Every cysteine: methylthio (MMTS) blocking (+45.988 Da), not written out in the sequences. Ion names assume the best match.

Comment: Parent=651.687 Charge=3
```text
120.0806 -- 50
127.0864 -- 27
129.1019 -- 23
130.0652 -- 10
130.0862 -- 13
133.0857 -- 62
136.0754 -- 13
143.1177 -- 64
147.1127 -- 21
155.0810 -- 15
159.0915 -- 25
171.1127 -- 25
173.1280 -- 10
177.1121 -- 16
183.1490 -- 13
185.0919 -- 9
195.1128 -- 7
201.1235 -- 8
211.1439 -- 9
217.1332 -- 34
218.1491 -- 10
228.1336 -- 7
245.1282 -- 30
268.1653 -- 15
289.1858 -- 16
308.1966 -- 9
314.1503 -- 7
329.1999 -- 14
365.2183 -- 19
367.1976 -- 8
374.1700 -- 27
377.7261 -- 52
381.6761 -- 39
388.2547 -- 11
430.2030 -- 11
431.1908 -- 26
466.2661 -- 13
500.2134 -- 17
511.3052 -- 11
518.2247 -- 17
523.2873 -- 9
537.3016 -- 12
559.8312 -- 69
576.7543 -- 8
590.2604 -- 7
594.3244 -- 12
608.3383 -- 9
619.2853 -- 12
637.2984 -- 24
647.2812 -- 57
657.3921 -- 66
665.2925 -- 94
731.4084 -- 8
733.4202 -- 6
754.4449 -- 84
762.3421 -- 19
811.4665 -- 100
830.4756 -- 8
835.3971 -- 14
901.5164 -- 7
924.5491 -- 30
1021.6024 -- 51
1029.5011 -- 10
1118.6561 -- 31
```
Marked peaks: 120.0806 -> imm. F | 127.0864 -> internal GP-CO | 129.1019 -> y1-H2O | 130.0862 -> y1-NH3 | 143.1177 -> a2 | 147.1127 -> y1 | 155.0810 -> internal GP | 171.1127 -> b2 | 183.1490 -> internal PL-CO | 195.1128 -> internal PP | 201.1235 -> y2-NH3 | 211.1439 -> internal PL | 217.1332 -> internal PF-CO | 218.1491 -> y2 | 245.1282 -> internal PF | 268.1653 -> b3 | 289.1858 -> y3 | 308.1966 -> internal PPL | 329.1999 -> y7^2 | 365.2183 -> internal PPLG | 367.1976 -> internal PPTA | 374.1700 -> internal PFE | 377.7261 -> y8^2 | 388.2547 -> y4 | 431.1908 -> internal PFEG | 466.2661 -> internal PPTAV | 511.3052 -> y11^2 | 518.2247 -> internal PFEGS | 537.3016 -> internal PPTAVA | 559.8312 -> y12^2 | 657.3921 -> y7 | 665.2925 -> internal PFEGSF | 754.4449 -> y8 | 811.4665 -> y9 | 835.3971 -> b8 | 924.5491 -> y10 | 1021.6024 -> y11 | 1029.5011 -> b10 | 1118.6561 -> y12
Candidate peptides:
1. AVPFEGSFPPLGPPTAVAAK 99%
Modifications: none | Formula: C93H141N21O25 | Theoretical neutral mass: 1952.0407 Da | Matched intensity: 74% | Backbone bonds with an ion: 12 of 19 | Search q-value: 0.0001 | Taxon: Marchantia polymorpha | Measured neutral mass: 1952.039 Da | Order not fixed by the main ion series: A1-V2, F4-F8, P14-A16

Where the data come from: Origin (species): Marchantia polymorpha. Enzyme used for proteolysis: trypsin. Tandem mass spectra were obtained on Orbitrap Exploris 480 by means of HCD fragmentation.